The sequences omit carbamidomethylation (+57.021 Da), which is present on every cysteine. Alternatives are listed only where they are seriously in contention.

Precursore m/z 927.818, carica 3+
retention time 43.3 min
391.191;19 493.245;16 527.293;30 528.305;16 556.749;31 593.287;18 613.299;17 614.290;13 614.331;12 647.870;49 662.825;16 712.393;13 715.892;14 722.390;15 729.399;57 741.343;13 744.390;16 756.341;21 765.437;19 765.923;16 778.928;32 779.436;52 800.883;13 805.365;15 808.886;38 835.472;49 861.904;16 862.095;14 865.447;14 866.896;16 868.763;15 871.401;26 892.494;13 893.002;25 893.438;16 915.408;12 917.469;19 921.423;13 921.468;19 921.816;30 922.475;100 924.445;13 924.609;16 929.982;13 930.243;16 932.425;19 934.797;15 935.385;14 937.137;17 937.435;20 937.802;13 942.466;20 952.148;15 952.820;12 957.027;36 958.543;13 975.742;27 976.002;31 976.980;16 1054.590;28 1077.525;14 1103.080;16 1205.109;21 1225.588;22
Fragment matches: 391.191 -> y3 +SER, 593.287 -> y5 +TT, 756.341 -> y6 +Y, 556.749 -> y9²⁺ +NQN, 1225.588 -> y10 +I, 613.299 -> y10²⁺, 662.825 -> y11²⁺ +V, 921.468 -> y15²⁺, 712.393 -> b6, 527.293 -> b9²⁺ +DIL, 647.870 -> b11²⁺ +LQ, 729.399 -> b12²⁺ +Y, 778.928 -> b13²⁺ +V, 835.472 -> b14²⁺ +I, 892.494 -> b15²⁺ +N, 1205.109 -> y20-NH3²⁺, 922.475 -> b8-H2O, 921.816 -> p-H2O³⁺, 779.436 -> b13²⁺ isotope, 893.002 -> b15²⁺ isotope
First choice: VQKENIDILLQYVINQNYTTSER (confidence 99%)
Mods: none
Molecular formula: C122H197N33O41
Calculated monoisotopic mass: 2780.4345 Da
Bonds covered: 11 of 22
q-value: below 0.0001
Neutral mass: 2780.432 Da

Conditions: Species of origin: Flavobacterium sp. F52. Conditions of this sample: strain: DSM2064 (UW101); material: whole cells; medium: minimal A medium with glucose. The proteins were cleaved with trypsin. Run on Orbitrap Fusion.